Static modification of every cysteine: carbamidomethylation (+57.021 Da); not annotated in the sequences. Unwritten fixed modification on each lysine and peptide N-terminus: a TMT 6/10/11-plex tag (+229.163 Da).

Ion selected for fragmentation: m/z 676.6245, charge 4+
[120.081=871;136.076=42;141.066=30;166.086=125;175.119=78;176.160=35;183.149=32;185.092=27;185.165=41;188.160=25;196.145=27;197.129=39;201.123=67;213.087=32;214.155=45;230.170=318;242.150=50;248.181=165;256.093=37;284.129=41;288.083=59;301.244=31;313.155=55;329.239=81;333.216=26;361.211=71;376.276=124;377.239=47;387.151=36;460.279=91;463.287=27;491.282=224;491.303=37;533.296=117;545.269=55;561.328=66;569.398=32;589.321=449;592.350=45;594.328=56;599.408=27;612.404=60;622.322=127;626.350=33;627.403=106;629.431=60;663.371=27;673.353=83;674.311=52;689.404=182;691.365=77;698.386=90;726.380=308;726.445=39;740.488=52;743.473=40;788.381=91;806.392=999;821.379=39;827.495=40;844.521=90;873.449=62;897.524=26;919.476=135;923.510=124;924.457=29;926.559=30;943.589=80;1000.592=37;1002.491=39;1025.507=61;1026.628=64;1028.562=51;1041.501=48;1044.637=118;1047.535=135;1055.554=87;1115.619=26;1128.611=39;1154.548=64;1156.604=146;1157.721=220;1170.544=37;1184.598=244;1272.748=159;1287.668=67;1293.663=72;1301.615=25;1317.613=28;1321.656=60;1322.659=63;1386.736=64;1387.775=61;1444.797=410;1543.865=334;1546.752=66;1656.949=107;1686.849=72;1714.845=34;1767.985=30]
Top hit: MTAGTN[+0.9840]IQIVGDDLTVTNPKR
Est. probability: 0.99
Modifications: deamidation on N6 | Molecular formula: C110[13C]8H201N29[15N]2O38S | Calculated monoisotopic mass: 2702.4679 Da | Precursor mass error: +0.4 ppm | Intensity explained: 42% | Backbone bonds with an ion: 17 of 20 | Observed mass: 2702.469 Da | Stretches of unproven order: T2-A3, G4-T5, P19-K20
Fragment annotation: 806.392 b6, 1444.797 y11, 1543.865 y12, 230.170 intact tag, 1157.721 y8, 1272.748 y9, 919.476 b7, 1047.535 b8, 1044.637 y7, 533.296 b3, 1656.949 y13, 788.381 b6-H2O, 844.521 y5, 673.353 b5-H2O, 943.589 y6, 175.119 y1, 691.365 b5, 361.211 b1, 1546.752 b13, 1026.628 y7-H2O, 1387.775 y10, 612.404 y3-NH3, 629.431 y3, 288.083 int(GDD), 827.495 y5-NH3, 743.473 y4, 726.445 y4-NH3, 387.151 int(VGDD), 1767.985 y14-NH3, 926.559 y6-NH3, 663.371 a5, 333.216 a1

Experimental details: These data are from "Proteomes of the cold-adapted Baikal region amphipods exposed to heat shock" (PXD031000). Conditions of this sample: organism: Gammarus lacustris; material: whole body; mixed conditions: heat shock (24.6 °C, 24 h), control 6 °C before and after exposition, pooled reference. Digestion enzyme: trypsin. Recorded on Q Exactive. Fragment peaks have been charge-reduced to 1+ wherever their charge could be determined.